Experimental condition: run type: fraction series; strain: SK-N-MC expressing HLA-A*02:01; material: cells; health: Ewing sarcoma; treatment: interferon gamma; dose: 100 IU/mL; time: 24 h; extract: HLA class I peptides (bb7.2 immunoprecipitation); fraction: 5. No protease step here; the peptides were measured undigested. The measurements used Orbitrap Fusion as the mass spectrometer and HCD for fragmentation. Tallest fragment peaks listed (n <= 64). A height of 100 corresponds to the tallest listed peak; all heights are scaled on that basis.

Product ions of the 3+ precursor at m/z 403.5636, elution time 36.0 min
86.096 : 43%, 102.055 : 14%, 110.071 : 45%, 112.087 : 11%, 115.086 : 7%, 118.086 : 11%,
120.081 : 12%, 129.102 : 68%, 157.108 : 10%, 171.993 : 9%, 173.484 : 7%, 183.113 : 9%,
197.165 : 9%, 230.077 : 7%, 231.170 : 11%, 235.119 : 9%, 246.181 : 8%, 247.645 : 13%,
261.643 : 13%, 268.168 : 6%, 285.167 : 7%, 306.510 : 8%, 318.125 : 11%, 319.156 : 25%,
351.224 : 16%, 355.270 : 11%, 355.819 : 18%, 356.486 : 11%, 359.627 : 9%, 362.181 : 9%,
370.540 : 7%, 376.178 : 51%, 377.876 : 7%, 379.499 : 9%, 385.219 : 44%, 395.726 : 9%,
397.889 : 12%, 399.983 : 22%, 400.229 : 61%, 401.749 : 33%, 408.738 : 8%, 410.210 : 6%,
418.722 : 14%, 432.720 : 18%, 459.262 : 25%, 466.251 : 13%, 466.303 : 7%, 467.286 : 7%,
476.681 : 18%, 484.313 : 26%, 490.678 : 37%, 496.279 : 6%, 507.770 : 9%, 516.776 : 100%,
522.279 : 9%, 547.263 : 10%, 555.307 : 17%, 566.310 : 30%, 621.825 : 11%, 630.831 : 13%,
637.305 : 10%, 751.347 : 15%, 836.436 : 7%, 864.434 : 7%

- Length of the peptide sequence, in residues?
  A total of 10 residues.

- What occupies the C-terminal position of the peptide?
  V (valine).

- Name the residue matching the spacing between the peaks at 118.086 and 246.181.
  For a gap of 128.095, the match is lysine (K), with residue mass 128.095.

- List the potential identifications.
  RLDHDNIVKV (confidence 99%)

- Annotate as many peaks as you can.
  86.096: imm(L/I), 110.071: imm(H), 112.087: imm(R-NH3), 118.086: y1, 246.181: y2, 261.643: b4 2+, 319.156: b5 2+, 376.178: b6 2+, 385.219: b3, 397.889: precursor-NH3 3+, 432.720: b7 2+, 522.279: b4, 637.305: b5, 751.347: b6, 836.436: a7, 864.434: b7

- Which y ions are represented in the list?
  y1 and y2.